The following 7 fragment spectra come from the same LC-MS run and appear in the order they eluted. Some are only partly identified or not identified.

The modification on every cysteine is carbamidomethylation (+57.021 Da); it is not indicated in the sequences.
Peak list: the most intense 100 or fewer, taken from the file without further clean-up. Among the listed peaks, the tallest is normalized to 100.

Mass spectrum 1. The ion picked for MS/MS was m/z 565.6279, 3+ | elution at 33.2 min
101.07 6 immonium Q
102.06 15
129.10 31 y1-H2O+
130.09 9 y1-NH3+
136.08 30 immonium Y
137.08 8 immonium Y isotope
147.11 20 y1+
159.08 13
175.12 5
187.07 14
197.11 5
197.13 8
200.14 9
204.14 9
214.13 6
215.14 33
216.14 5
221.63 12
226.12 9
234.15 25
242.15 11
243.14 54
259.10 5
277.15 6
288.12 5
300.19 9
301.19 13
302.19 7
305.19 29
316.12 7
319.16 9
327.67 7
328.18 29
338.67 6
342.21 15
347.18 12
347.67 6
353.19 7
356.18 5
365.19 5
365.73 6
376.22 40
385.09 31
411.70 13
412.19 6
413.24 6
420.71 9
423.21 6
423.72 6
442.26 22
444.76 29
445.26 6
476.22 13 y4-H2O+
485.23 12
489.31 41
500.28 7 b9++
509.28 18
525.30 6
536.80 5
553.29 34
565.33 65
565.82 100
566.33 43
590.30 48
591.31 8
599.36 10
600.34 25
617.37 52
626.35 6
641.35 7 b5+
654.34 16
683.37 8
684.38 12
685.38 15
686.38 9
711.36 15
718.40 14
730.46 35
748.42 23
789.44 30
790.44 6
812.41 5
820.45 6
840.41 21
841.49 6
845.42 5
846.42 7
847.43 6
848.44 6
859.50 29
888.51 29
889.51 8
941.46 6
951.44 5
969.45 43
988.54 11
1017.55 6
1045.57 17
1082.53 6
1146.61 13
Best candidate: VHQYLVTSATTM[Oxidation]AQ[Deamidated]K
Estimated probability: 30%
Close rivals: VHQYLVTSATTM[Oxidation]AQK at M+1 (prob. 5%); another sequence or form (prob. 65%)
Deamidation and a 13C precursor both add about 1 Da.

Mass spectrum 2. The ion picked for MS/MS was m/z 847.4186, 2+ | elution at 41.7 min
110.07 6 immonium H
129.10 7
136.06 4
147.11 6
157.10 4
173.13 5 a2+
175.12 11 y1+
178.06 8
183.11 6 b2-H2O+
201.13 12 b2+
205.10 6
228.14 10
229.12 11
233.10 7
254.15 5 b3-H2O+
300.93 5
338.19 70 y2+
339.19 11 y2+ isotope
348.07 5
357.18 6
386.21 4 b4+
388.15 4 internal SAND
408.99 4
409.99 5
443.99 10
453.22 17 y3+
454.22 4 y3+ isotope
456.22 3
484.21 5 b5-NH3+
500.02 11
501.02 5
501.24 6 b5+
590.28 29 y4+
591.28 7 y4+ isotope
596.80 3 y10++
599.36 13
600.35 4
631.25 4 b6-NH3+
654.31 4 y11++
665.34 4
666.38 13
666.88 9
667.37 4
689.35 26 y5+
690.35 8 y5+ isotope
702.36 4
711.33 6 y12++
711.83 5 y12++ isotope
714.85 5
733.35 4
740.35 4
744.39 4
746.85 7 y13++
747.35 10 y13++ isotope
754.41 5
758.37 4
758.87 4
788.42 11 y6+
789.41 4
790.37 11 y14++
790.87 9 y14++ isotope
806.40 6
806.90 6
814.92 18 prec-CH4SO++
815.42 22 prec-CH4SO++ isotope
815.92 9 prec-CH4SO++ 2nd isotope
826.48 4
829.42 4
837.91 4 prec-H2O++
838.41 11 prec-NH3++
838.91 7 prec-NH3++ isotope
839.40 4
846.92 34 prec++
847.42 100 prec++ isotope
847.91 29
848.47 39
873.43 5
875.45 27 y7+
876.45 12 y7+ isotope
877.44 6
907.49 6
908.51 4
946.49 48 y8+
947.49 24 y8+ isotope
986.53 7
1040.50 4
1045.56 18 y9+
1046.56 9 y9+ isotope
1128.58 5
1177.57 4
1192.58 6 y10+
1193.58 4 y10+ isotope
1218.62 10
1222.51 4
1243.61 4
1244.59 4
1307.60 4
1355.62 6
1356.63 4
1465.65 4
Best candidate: ISANDM[Oxidation]VASVVHDYR at M+1
Estimated probability: 99%
Close rivals: n/a
From protein: DNA starvation/stationary phase protection protein (MX635_09865, A0AAW8RF10)
Order not shown by the fragments: none

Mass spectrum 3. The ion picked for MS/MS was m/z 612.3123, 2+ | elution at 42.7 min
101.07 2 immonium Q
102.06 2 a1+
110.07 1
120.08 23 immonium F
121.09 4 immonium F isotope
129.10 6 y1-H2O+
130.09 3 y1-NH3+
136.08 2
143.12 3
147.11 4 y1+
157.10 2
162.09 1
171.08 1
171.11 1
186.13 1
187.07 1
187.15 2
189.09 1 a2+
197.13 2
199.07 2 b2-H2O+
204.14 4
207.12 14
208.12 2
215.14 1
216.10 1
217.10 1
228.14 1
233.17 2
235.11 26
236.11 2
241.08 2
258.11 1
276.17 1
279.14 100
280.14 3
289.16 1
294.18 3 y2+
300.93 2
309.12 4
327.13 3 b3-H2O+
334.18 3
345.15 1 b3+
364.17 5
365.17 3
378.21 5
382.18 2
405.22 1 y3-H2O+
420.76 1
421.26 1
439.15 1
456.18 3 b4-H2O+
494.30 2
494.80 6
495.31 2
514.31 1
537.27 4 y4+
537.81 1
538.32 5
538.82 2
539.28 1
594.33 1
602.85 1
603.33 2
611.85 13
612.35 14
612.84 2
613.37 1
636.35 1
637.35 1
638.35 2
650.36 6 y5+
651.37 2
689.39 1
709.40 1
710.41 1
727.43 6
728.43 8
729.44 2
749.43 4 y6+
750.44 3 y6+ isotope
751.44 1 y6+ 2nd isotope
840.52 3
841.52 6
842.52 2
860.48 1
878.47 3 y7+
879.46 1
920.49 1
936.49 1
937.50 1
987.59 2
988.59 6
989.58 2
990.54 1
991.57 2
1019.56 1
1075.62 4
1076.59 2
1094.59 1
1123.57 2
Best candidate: ESQEVLNEFK at M+1
Estimated probability: 98%
Close rivals: n/a
From protein: Magnesium-transporting ATPase (CKN69_02960, A0A7Z8CZQ0)
Order not shown by the fragments: E1-Q3, N7-E8

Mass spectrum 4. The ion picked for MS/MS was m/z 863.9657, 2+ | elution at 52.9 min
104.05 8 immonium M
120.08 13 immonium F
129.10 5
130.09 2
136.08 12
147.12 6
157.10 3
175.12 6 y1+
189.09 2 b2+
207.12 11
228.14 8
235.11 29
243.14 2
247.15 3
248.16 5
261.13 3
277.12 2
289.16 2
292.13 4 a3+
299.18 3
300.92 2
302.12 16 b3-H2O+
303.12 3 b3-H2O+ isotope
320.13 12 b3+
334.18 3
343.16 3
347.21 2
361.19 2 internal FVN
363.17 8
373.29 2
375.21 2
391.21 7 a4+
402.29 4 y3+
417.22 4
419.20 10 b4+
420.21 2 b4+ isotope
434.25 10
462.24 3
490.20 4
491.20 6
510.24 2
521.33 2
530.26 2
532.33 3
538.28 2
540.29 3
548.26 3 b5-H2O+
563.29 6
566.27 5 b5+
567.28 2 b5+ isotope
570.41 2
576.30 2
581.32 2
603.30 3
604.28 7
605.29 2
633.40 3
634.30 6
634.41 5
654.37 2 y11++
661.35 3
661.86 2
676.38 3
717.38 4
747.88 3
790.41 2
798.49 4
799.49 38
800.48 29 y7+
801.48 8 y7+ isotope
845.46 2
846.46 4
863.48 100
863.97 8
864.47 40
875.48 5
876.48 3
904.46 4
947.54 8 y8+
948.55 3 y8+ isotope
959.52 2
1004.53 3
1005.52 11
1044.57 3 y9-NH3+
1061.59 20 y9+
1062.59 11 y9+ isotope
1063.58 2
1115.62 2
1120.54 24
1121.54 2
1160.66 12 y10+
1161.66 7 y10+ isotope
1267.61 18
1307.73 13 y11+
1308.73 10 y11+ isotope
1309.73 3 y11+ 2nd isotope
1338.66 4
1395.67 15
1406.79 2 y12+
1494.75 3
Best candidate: STMVFVNFPVSDVKR at M+1
Estimated probability: 99%
Close rivals: n/a
From protein: Glyoxalase (CKN69_08655, A0A7Z8CY26)
Order not shown by the fragments: S1-T2, P9-D12, V13-K14

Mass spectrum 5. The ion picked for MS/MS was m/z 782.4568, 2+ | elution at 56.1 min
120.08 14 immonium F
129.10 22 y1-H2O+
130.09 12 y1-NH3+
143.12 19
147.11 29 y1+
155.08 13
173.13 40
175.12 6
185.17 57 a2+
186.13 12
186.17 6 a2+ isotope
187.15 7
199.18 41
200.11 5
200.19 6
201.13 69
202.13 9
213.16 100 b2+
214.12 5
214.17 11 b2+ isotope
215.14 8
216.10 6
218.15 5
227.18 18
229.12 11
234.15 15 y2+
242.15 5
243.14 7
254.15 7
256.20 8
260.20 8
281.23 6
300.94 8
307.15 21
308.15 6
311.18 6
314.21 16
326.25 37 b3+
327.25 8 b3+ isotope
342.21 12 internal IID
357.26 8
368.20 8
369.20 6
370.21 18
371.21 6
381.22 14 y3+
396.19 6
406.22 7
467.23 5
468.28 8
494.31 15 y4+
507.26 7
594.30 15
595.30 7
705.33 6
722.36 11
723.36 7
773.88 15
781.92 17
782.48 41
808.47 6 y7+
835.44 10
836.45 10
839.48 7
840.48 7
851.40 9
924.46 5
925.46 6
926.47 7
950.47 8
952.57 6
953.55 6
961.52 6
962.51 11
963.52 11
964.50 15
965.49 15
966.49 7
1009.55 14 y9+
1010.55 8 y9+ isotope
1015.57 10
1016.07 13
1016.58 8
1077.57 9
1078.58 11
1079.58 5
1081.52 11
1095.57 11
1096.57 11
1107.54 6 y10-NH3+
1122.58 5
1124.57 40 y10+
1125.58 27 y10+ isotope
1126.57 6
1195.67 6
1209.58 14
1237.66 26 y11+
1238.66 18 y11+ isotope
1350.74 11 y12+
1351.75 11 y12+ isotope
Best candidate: LVIIDSNTNVLFSK at M+1
Estimated probability: 99%
Close rivals: n/a
From protein: 2-hydroxyglutaryl-CoA dehydratase (CKN69_00265, A0A7Z8G714)
Order not shown by the fragments: L1-V2, S6-N7, T8-V10

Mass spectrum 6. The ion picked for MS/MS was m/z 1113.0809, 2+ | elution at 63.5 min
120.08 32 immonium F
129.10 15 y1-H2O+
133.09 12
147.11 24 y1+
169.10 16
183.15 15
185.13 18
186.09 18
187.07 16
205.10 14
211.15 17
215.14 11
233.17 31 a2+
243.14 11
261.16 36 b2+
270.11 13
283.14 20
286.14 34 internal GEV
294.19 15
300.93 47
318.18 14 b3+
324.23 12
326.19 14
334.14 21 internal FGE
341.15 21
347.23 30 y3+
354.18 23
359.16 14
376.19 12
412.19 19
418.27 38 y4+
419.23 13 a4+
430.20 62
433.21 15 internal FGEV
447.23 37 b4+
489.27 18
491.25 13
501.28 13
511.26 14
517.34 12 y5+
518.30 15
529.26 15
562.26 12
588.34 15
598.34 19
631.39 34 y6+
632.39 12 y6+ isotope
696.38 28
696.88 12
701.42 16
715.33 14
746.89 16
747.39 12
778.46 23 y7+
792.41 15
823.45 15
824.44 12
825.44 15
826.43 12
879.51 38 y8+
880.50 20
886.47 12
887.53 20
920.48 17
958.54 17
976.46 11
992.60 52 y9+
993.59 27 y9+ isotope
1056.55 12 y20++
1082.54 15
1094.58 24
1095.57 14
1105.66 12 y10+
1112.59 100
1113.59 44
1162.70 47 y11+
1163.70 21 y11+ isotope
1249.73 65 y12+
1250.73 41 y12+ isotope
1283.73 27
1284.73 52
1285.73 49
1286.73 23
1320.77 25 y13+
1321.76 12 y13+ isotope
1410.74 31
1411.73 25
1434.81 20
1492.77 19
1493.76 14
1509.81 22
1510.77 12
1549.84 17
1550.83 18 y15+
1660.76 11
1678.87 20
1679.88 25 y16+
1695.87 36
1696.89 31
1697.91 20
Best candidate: LFGEVEDN[Deamidated]ASGILTFNVASLK
Estimated probability: 75%
Close rivals: another sequence or form (prob. 25%)

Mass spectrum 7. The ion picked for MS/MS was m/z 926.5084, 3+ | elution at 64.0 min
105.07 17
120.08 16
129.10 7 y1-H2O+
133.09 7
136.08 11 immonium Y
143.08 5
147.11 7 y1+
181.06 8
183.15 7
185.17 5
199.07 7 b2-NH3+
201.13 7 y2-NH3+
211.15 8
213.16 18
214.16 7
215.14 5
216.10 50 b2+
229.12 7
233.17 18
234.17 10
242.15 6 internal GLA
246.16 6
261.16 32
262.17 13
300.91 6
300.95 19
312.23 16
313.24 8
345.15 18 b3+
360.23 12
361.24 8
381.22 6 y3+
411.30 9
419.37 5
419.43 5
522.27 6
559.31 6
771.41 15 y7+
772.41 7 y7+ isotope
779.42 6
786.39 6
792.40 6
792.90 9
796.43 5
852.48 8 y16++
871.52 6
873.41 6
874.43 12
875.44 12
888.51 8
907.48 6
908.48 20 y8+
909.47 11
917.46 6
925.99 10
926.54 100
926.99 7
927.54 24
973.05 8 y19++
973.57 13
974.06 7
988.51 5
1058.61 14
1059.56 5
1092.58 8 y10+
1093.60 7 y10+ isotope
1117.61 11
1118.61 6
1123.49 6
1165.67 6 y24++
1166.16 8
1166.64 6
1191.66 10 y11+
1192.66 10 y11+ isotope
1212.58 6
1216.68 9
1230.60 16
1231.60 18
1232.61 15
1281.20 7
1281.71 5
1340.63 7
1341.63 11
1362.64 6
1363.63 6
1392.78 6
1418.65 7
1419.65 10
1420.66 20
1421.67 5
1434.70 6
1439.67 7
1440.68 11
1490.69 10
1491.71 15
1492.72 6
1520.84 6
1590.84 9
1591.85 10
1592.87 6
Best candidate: SQETGGTGLGLAIAQSIVALHGGYIYAK at M+2
Estimated probability: 55%
Close rivals: SQETGGTGLGLAIAQ[Deamidated]SIVALHGGYIYAK at M+1 (prob. 40%)
Deamidation and a 13C precursor both add about 1 Da.

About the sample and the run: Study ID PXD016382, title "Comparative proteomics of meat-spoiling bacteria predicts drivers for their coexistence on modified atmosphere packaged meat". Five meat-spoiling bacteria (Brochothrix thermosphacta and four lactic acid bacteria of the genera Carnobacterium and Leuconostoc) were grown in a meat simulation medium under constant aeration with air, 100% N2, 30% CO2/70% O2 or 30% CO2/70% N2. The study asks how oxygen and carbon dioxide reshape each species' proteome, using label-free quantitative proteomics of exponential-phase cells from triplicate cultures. Conditions of this sample: material: bacterial cells; medium: meat simulation medium; time: exponential growth phase. Proteolytic enzyme: trypsin. Mass spectrometer: Q Exactive HF-X. Fragmentation method: HCD.